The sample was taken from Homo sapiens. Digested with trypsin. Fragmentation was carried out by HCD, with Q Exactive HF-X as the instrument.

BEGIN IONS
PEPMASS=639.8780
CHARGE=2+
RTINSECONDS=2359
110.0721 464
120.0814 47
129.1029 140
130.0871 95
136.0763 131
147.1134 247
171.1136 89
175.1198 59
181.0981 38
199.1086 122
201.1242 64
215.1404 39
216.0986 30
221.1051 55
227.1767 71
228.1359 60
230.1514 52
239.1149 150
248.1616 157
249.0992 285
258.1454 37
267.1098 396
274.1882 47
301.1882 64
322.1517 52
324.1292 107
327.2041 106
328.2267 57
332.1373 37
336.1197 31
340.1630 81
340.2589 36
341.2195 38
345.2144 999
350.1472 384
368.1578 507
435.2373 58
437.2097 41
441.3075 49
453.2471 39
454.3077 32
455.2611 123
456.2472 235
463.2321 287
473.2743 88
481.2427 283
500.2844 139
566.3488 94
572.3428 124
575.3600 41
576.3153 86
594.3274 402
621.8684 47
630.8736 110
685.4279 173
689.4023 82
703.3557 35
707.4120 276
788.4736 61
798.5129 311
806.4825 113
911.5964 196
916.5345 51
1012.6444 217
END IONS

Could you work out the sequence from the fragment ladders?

The 2+ precursor ion, m/z 639.8780, has neutral mass 1277.741 Da.

y series, read from the C-terminus, starting from water plus a proton (19.018):
y1 147.1134: +128.0956 = K
y2 248.1616: +101.0482 = T
y3 345.2144: +97.0528 = P
y4 473.2743: +128.0599 = Q
y5 572.3428: +99.0685 = V
y6 685.4279: +113.0851 = L/I
y7 798.5129: +113.0850 = L/I
y8 911.5964: +113.0835 = L/I
y9 1012.6444: +101.0480 = T
Last y ion to whole peptide (MH+): 266.10 = a gap (could be E + H, in either order)

b series, N-terminal end first, starting from the mass of a proton (1.007):
b2 267.1098: +266.1025 = a gap (could be E + H, in either order)
b3 368.1578: +101.0480 = T
b4 481.2427: +113.0849 = L/I
b5 594.3274: +113.0847 = L/I
b6 707.4120: +113.0846 = L/I
b7 806.4825: +99.0705 = V

Sequence with mass gaps: {266.1025}TLLLVQPTK. Mass does not tell L from I, so L stands for either.

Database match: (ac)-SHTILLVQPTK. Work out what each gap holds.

- (ac)-SH: calculated 266.102, observed 266.1025
Calculated mass 1277.734 Da; observed 1277.741 Da.

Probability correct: 0.99
Assignments: 110.0721 [immonium H]; 129.1029 [y1-H2O]; 130.0871 [y1-NH3]; 147.1134 [y1]; 171.1136 [internal PT-CO]; 181.0981 [internal PT-H2O]; 199.1086 [internal PT]; 215.1404 [internal TI]; 227.1767 [internal IL]; 228.1359 [internal VQ]; 230.1514 [y2-H2O]; 239.1149 [a2]; 248.1616 [y2]; 249.0992 [b2-H2O]; 267.1098 [b2]; 327.2041 [y3-H2O]; 328.2267 [internal TIL]; 340.1630 [a3]; 340.2589 [internal ILL]; 341.2195 [internal LVQ]; 345.2144 [y3]; 350.1472 [b3-H2O]; 368.1578 [b3]; 441.3075 [internal TILL]; 453.2471 [a4]; 454.3077 [internal LLVQ]; 455.2611 [y4-H2O]; 456.2472 [y4-NH3]; 463.2321 [b4-H2O]; 473.2743 [y4]; 481.2427 [b4]; 566.3488 [y10-H2O^2]; 572.3428 [y5]; 575.3600 [y10^2]; 576.3153 [b5-H2O]; 594.3274 [b5]; 630.8736 [parent-H2O^2]; 685.4279 [y6]; 689.4023 [b6-H2O]; 707.4120 [b6]; 788.4736 [b7-H2O]; 798.5129 [y7]; 806.4825 [b7]; 911.5964 [y8]; 916.5345 [b8-H2O]; 1012.6444 [y9]